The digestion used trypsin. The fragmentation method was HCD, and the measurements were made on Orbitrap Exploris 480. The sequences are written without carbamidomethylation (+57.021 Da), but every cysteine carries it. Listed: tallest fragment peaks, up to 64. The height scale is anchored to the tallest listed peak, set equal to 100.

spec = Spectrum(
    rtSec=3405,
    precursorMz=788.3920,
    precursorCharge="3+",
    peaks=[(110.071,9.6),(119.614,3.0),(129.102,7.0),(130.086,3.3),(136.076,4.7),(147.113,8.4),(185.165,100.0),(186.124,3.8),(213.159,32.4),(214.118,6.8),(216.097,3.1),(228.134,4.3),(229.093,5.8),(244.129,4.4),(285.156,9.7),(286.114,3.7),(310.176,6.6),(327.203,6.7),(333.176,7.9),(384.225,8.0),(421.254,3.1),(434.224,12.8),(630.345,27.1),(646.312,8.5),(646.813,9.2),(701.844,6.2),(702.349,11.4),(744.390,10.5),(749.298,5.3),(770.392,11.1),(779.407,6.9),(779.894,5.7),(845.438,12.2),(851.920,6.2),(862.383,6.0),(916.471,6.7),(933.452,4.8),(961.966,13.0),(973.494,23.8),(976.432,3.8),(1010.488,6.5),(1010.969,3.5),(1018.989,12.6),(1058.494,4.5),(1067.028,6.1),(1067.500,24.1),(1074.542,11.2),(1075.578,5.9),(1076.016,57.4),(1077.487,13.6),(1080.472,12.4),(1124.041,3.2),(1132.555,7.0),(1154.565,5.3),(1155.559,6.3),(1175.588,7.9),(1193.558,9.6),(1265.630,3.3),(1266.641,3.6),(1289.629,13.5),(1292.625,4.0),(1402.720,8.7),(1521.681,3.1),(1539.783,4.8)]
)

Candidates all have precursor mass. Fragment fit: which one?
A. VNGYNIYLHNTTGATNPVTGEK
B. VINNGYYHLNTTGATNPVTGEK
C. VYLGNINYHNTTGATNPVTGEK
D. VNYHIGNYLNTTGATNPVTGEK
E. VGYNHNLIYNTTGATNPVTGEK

B fits best. The b and y ions that match come to 16 for A, 22 for B, 12 for C, 14 for D and 12 for E.

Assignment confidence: 99%
Marked peaks: Imm-H 110.07, y1-18 129.10, y1-17 130.09, Imm-Y 136.08, y1 147.11, a2 185.17, b2 213.16, internal NT 216.10, internal IN 228.13, internal NN 229.09, internal NNG 286.11, b3-17 310.18, b3 327.20, y3 333.18, y4 434.22, y6 630.35, y7 744.39, y15^2 770.39, y8 845.44, y16^2 851.92, y9 916.47, y17^2 933.45, y18^2 961.97, y10 973.49, y19^2 1018.99, y20-17^2 1067.50, b9 1074.54, y20^2 1076.02, y21-17^2 1124.04, y21^2 1132.56, y12 1175.59, b11 1289.63, y14 1402.72, y15 1539.78